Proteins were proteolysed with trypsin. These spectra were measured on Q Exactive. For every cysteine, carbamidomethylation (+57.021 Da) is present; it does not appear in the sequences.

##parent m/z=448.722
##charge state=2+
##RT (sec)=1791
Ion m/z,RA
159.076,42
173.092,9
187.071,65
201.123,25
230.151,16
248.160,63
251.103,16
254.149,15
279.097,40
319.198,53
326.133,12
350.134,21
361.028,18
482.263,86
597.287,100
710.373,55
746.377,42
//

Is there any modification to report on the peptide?
No, none.

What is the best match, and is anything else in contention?
ADIDYATK (99%)

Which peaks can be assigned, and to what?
{"248.160": "y(2)", "319.198": "y(3)", "482.263": "y(4)", "597.287": "y(5)", "710.373": "y(6)", "187.071": "b(2)", "230.151": "y(2)-H2O", "159.076": "a(2)", "173.092": "internal-AT", "251.103": "internal-DY-CO", "279.097": "internal-DY", "350.134": "internal-DYA"}

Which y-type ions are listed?
y2, y3, y4, y5 and y6.

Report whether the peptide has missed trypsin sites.
Count: 0.

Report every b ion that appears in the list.
b2.

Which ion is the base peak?
What appears at m/z 597.287 is y(5), namely the last 5 residues (DYATK), charge 1+.